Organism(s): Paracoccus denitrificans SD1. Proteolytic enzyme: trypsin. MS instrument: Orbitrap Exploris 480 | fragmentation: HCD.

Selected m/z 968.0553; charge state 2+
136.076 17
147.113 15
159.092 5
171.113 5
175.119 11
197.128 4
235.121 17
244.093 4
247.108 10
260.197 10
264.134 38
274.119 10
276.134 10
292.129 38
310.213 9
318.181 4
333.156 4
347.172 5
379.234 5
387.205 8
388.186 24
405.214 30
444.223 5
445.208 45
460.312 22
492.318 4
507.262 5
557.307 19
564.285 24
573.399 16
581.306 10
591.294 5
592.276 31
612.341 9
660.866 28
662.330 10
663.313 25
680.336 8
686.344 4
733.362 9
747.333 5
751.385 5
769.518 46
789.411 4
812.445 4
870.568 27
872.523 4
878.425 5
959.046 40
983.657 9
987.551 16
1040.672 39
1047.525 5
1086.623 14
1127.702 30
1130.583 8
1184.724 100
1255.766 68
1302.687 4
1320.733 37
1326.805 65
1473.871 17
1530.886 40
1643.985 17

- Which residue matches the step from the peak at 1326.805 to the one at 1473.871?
  That is a gap of 147.066, so it matches phenylalanine (F) (residue mass 147.068).

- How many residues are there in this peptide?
  Length: 19 residues.

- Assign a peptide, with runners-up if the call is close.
  QYLGFAAGSGITPVLSIIK, confident

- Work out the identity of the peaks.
  147.113 y1+, 260.197 y2+, 460.312 y4+, 573.399 y5+, 769.518 y7+, 870.568 y8+, 983.657 y9+, 1040.672 y10+, 1127.702 y11+, 1184.724 y12+, 1255.766 y13+, 1326.805 y14+, 1473.871 y15+, 1530.886 y16+, 1643.985 y17+, 292.129 b2+, 405.214 b3+, 680.336 b6+, 751.385 b7+, 274.119 b2-H2O+, 387.205 b3-H2O+, 388.186 b3-NH3+, 444.223 b4-H2O+, 445.208 b4-NH3+, 591.294 b5-H2O+, 592.276 b5-NH3+, 662.330 b6-H2O+, 663.313 b6-NH3+, 733.362 b7-H2O+, 1047.525 b11-H2O+, 264.134 a2+, 959.046 precursor-H2O++, 171.113 internal LG, 197.128 internal PV, 276.134 internal GFA, 310.213 internal PVL, 318.181 internal LGF, 347.172 internal GFAA, 136.076 immonium Y

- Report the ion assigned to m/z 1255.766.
  Peak m/z 1255.766 -> y13+: the last 13 residues (AGSGITPVLSIIK), charge 1+.